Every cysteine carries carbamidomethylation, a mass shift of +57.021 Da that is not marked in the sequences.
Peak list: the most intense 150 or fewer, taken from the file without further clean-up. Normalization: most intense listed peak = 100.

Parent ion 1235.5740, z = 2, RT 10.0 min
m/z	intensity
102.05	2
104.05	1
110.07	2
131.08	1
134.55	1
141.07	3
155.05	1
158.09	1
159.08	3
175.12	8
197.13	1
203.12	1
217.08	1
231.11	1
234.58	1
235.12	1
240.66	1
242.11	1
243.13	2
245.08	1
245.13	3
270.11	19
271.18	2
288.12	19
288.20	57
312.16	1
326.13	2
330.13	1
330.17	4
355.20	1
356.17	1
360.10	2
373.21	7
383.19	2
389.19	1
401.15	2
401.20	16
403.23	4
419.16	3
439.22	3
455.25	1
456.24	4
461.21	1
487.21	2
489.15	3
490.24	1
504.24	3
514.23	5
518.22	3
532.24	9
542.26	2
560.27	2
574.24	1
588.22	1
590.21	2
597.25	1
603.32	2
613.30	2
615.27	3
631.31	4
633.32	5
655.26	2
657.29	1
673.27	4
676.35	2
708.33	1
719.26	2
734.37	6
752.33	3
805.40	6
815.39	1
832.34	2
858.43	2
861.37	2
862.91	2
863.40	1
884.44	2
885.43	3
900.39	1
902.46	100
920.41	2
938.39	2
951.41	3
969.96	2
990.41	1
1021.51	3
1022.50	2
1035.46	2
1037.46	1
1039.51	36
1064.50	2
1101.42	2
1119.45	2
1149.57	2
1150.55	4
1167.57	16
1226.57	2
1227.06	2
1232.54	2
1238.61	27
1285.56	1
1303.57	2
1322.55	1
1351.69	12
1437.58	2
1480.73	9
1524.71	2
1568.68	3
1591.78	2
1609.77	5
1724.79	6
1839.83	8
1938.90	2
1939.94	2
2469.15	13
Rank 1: ASEIMVDDEELAQHPATTEDIR [high]
Mods: none
Calculated mass: 2469.1329 Da
Mass error: +0.2 ppm
Share of listed intensity explained: 84%
Backbone bonds with an ion: 19 of 21
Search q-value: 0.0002
Residues whose order the peaks leave open: A1-S2, T18-E19
Fragment matches: 102.05 [Imm-E], 104.05 [Imm-M], 110.07 [Imm-H], 131.08 [a2+], 141.07 [b2-H2O+], 158.09 [y1-NH3+], 159.08 [b2+], 175.12 [y1+], 203.12 [internal-MV-CO], 217.08 [internal-SE], 231.11 [internal-MV], 235.12 [internal-HP], 243.13 [internal-EI], 245.08 [internal-DE], 245.13 [internal-IM], 270.11 [b3-H2O+], 271.18 [y2-NH3+], 288.12 [b3+], 288.20 [y2+], 312.16 [internal-SEI-H2O], 330.13 [internal-VDD], 330.17 [internal-SEI], 360.10 [internal-DDE], 373.21 [a4+], 383.19 [b4-H2O+], 401.20 [b4+], 403.23 [y3+], 489.15 [internal-DDEE], 504.24 [a5+], 514.23 [b5-H2O+], 532.24 [b5+], 603.32 [a6+], 613.30 [b6-H2O+], 615.27 [internal-PATTED], 631.31 [b6+], 633.32 [y5+], 676.35 [y12++], 734.37 [y6+], 805.40 [y7+], 861.37 [b8+], 862.91 [y15++], 863.40 [y15++ isotope], 884.44 [y8-H2O+], 885.43 [y8-NH3+], 902.46 [y8+], 920.41 [y16++], 969.96 [y17++], 990.41 [b9+], 1021.51 [y9-H2O+], 1022.50 [y9-NH3+], 1035.46 [y18++], 1039.51 [y9+], 1101.42 [b10-H2O+], 1119.45 [b10+], 1149.57 [y10-H2O+], 1150.55 [y10-NH3+], 1167.57 [y10+], 1226.57 [precursor-H2O++], 1232.54 [b11+], 1238.61 [y11+], 1285.56 [b12-H2O+], 1303.57 [b12+], 1351.69 [y12+], 1480.73 [y13+], 1568.68 [b14+], 1591.78 [y14-H2O+], 1609.77 [y14+], 1724.79 [y15+], 1839.83 [y16+]

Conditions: Proteolytic enzyme: trypsin. Measured on Orbitrap Fusion Lumos.